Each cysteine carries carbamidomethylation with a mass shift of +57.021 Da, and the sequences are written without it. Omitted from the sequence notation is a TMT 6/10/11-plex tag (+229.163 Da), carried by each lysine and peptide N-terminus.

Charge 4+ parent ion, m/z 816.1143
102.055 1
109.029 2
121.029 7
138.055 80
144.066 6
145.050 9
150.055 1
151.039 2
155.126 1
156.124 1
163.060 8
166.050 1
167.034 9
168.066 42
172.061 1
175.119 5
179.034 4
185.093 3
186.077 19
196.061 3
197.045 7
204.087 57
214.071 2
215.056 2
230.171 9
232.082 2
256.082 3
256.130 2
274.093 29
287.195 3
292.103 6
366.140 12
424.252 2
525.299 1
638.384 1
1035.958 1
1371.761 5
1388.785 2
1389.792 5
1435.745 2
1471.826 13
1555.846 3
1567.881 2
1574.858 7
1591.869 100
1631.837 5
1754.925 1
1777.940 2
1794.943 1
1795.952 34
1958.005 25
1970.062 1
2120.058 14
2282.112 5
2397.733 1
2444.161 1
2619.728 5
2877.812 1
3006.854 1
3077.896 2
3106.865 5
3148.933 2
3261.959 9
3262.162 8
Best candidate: GHTLTLN[Glycan:HexNAc3Hex6NeuAc1]FTR, 90%
Modified residues: an N-glycan of composition HexNAc3Hex6NeuAc1 on N7
Molecular formula: C130[13C]4H218N21[15N]O70
Monoisotopic mass: 3260.4280 Da
Intensity explained: 62%
Protein match: Lysosome-associated membrane glycoprotein 1 (LAMP1, P11279)
Protein positions: 97-106
Organism: Homo sapiens
Order not shown by the fragments: T5-T9
Ions assigned:
y1 175.119
b1 287.195
b2 424.252
b3 525.299
b4 638.384
oxonium HexNAc fragment 138.055
oxonium HexNAc fragment 144.066
oxonium HexNAc-2H2O 168.066
oxonium HexNAc-H2O 186.077
oxonium HexNAc 204.087
oxonium NeuAc-H2O 274.093
oxonium NeuAc 292.103
oxonium HexHexNAc 366.140
Y0 1388.785
Y1 1591.869
Y2 1794.943
whole tag 230.171

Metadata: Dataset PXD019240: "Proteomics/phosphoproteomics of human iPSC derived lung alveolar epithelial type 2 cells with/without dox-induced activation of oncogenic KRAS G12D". Material from Homo sapiens was analysed. Sample details: strain: iPSC line with NKX2-1 GFP and SFTPC tdTomato reporters; material: iPSC-derived alveolar epithelial type 2 cells; genotype: doxycycline-inducible KRAS G12D in AAVS1; extract: whole proteome; tmt mix: doxycycline vs vehicle. Proteolytic enzyme: trypsin. The mass spectrometer used for acquisition was Q Exactive HF-X. The software merged each recognised isotope cluster into one peak at charge 1.